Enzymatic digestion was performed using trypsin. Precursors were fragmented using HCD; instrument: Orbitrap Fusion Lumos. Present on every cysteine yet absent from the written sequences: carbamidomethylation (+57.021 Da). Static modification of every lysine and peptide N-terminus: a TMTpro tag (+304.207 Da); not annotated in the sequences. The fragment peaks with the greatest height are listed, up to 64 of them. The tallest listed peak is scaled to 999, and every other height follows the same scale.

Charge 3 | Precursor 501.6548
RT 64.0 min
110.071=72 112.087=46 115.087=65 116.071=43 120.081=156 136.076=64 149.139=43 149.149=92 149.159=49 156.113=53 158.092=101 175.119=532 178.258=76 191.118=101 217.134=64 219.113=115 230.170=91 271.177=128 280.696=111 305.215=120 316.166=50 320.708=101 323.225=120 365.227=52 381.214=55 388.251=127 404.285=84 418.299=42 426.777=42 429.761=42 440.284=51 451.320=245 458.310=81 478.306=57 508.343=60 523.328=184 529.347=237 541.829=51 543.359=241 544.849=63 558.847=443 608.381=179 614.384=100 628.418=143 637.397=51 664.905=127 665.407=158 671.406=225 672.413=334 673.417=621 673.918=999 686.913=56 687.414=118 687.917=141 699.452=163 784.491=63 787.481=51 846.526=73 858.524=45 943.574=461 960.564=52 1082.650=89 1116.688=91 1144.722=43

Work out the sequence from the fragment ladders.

A precursor at m/z 501.6548 with charge 3+ means a neutral mass of 1501.943 Da.

y ladder as read from the C-terminus, with water plus a proton (19.018) as the base:
y1 175.119: +156.101 = R
y(n) 458.310: +283.191 = a gap of unknown composition
y(n) 529.347: +71.037 = A
y(n) 628.418: +99.071 = V
y(n) 699.452: +71.034 = A
y(n) 846.526: +147.074 = F
y(n) 943.574: +97.048 = P
MH+ - last y ion: 559.38 = a gap consistent with R + V, after taking off the terminal +304.21

In the b series, reading runs from the N-terminus and begins at a proton (1.007):
b1 404.285: +403.278 = V with the terminal +304.21
b(n) 1116.688: +712.403 = a gap of unknown composition
End of the b ladder to MH+ - H2O: 368.25 = a gap of unknown composition

b 404.285 plus y 943.574 differs from the neutral mass plus two protons by 156.10 = R
b 1116.688 plus y 458.310 differs from the neutral mass plus two protons by 71.04 = A
b 1116.688 plus y 175.119 differs from the neutral mass plus two protons by 212.15 = a gap consistent with L/I + V

These steps get as far as VRPFAVAA[gap 212.15]R, leaving the gaps open.

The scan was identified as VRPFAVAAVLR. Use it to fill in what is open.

VL weighs 212.152, for the gap of 212.15.
Its calculated mass is 1501.942 Da, and the precursor gives 1501.943.

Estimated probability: 0.99
Ion assignments: y1 = 175.119, y9 = 943.574, b8++ = 558.847, b2-NH3 = 543.359, y5 = 529.347, b7++ = 523.328, b9++ = 608.381, y7 = 699.452, immonium F = 120.081, y6 = 628.418, y2-NH3 = 271.177, intact tag = 305.215, FA internal = 219.113, b2++ = 280.696, FA-CO internal = 191.118, b3-NH3++ = 320.708, y1-NH3 = 158.092, b8 = 1116.688, y10-NH3 = 1082.650, b1 = 404.285, y4 = 458.310, y8 = 846.526, b4-NH3 = 787.481, y10-NH3++ = 541.829, PFA internal = 316.166, immonium R-NH3 = 112.087, b5-NH3 = 858.524, b5-NH3++ = 429.761